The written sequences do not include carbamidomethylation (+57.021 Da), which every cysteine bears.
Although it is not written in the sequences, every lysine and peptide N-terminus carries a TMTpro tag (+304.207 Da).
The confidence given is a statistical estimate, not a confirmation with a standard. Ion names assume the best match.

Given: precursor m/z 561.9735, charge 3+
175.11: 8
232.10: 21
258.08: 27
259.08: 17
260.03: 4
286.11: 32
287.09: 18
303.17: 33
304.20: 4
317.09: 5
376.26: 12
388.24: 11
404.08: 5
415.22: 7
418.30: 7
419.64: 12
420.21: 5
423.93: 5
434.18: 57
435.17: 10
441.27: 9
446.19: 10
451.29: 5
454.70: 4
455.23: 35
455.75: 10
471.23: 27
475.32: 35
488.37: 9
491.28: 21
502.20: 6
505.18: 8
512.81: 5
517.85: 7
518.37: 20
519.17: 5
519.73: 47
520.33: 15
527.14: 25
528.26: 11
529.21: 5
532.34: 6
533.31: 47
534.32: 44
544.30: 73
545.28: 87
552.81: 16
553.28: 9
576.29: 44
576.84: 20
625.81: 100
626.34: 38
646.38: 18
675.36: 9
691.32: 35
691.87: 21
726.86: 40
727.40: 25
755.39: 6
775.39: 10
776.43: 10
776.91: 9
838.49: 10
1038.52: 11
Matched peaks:
175.11	y1
232.10	y2
303.17	y3
434.18	y4
533.31	y5
646.38	y6
775.39	y7
388.24	y7 2+
423.93	y8 2+
505.18	y9 2+
418.30	b1
675.36	b4
838.49	b5
455.23	b6 2+
1038.52	b7
519.73	b7 2+
576.29	b8 2+
625.81	b9 2+
691.32	b10 2+
726.86	b11 2+
755.39	b12 2+
286.11	y3-NH3
471.23	b2-H2O
446.19	b6-H2O 2+
518.37	a3
435.17	y4 13C
Best candidate: LAGEYAELVMAGR (firm)
PTMs: only the fixed ones | Elemental formula: C68[13C]7H123N17[15N]2O22S | Theoretical neutral mass: 1682.8986 Da | Error: +0.0 ppm | Share of listed intensity explained: 50% | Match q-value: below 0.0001 | Observed mass: 1682.899 Da | Stretches of unproven order: A2-E4

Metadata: In terms of species, the sample is from Streptomyces formicae. Conditions of this sample: material: whole-cell biomass; medium: SFM agar; time: 5 days growth. Digestion protease: trypsin. Which instrument and fragmentation? Orbitrap Eclipse and CID. Fragment m/z values are accurate only to about 0.5.